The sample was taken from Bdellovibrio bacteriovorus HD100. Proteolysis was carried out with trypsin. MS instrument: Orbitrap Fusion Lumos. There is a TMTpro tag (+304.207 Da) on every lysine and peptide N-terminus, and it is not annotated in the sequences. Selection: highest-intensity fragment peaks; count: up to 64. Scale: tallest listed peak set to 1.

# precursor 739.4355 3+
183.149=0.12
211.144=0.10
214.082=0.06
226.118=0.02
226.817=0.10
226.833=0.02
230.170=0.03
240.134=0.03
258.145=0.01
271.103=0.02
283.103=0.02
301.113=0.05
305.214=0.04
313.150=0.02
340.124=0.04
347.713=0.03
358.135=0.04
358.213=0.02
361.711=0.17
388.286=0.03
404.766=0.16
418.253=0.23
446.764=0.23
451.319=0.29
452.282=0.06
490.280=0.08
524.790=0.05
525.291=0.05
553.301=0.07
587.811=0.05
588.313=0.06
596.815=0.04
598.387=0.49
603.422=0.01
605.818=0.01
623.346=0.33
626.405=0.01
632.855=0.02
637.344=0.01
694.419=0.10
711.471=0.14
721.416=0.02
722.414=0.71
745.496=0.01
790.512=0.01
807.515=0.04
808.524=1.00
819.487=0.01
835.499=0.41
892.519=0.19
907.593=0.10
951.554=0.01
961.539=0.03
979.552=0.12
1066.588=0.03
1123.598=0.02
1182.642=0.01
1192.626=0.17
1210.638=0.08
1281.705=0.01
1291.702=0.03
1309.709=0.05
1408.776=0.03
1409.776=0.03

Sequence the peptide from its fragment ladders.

Taking the precursor at m/z 739.4355 with its charge of 3+, we get a neutral mass of 2215.285 Da.

Reading from the C-terminal end, the y series starts at water plus a proton (19.018):
y1 451.319: +432.301 = K(+304.21)
y2 598.387: +147.068 = F
y3 711.471: +113.084 = L/I
y4 808.524: +97.053 = P
y5 907.593: +99.069 = V
MH+ - last y ion: 1308.70 = a stretch of undetermined residues

The b series goes from the N-terminus, and its starting value is a proton (1.007):
b1 452.282: +451.275 = F with the terminal +304.21
b3 623.346: +171.064 = a gap, perhaps G + N
b4 722.414: +99.068 = V
b5 835.499: +113.085 = L/I
b6 892.519: +57.020 = G
b7 979.552: +87.033 = S
b8 1066.588: +87.036 = S
b9 1123.598: +57.010 = G
b10 1210.638: +87.040 = S
b11 1309.709: +99.071 = V
b12 1408.776: +99.067 = V

Reading, N- to C-terminus: F[171.064 Da]VLGSSGSVVPLFK (unresolved stretches are given as masses). Any L could be I.

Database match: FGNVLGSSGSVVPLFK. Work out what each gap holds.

GN accounts for the 171.064 gap (calc. 171.064).
The peptide's calculated mass is 2215.286 Da.

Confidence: almost certain, 99%
Peak assignments:
808.524  y(4)
722.414  b(4)
598.387  y(2)
835.499  b(5)
623.346  b(3)
451.319  y(1)
892.519  b(6)
1192.626  b(10)-H2O
404.766  y(4)++
711.471  y(3)
183.149  internal PL-CO
979.552  b(7)
907.593  y(5)
694.419  a(4)
211.144  internal PL
1210.638  b(10)
452.282  b(1)
1309.709  b(11)
305.214  cleaved tag
1066.588  b(8)
961.539  b(7)-H2O
1409.776  b(12) isotope
1408.776  b(12)
1291.702  b(11)-H2O
240.134  internal LGS-H2O
358.213  internal PLF
1123.598  b(9)
790.512  y(4)-H2O
258.145  internal LGS
1281.705  a(11)
1182.642  a(10)
951.554  a(7)